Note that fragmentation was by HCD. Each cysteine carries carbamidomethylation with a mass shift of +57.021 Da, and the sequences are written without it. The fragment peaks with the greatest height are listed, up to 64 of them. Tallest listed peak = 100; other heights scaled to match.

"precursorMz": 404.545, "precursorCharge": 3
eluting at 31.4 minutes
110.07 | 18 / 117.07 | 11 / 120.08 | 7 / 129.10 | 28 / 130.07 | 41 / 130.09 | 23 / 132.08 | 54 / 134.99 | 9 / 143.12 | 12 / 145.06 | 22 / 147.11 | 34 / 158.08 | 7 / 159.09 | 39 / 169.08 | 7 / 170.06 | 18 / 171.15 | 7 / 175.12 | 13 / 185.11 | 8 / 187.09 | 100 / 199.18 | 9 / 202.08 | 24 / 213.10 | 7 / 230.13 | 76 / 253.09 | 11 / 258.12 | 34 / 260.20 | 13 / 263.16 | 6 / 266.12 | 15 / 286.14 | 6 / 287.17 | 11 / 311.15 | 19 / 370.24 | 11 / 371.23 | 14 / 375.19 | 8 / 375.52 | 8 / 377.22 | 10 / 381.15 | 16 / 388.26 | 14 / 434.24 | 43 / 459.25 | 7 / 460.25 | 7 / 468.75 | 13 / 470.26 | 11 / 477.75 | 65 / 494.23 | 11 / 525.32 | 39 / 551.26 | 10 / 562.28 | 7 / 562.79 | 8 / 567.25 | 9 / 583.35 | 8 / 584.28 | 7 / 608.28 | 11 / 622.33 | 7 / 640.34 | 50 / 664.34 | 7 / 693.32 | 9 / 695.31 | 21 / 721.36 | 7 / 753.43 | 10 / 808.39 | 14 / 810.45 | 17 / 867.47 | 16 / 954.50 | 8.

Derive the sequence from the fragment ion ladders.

The precursor at m/z 404.545, charge 3+, has a neutral mass of 1210.613 Da.

Series: y; read from: C-terminus; start: water plus a proton (19.018):
y1 147.11: +128.09 = K
y2 260.20: +113.09 = L/I
y3 388.26: +128.06 = Q
y4 525.32: +137.06 = H
y5 640.34: +115.02 = D
y6 753.43: +113.09 = L/I
y7 810.45: +57.02 = G
y8 867.47: +57.02 = G
y9 954.50: +87.03 = S
What is left from the last y ion to MH+: 257.12 = a gap that could be A + W, or E + K, or E + Q

These steps get as far as <257.12>SGGLDHQLK, leaving the gaps open. Read L as L or I.

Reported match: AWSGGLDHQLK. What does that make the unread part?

AW accounts for the 257.12 gap (calc. 257.116).
The whole peptide comes to 1210.609 Da, against 1210.613 measured.

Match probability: 99%
Assigned peaks: 110.07 = imm(H), 117.07 = int. SG-CO, 129.10 = y1-H2O, 130.09 = y1-NH3, 145.06 = int. SG, 147.11 = y1, 159.09 = imm(W), 202.08 = int. SGG, 230.13 = a2, 253.09 = int. DH, 258.12 = b2, 260.20 = y2, 263.16 = y4++, 266.12 = int. HQ, 286.14 = int. GLD, 370.24 = y3-H2O, 371.23 = y3-NH3, 377.22 = y6++, 381.15 = int. DHQ, 388.26 = y3, 434.24 = y8++, 468.75 = y9-H2O++, 477.75 = y9++, 494.23 = int. LDHQ, 525.32 = y4, 562.28 = y10-NH3++, 562.79 = y10-NH3++ isotope, 622.33 = y5-H2O, 640.34 = y5, 753.43 = y6, 810.45 = y7, 867.47 = y8, 954.50 = y9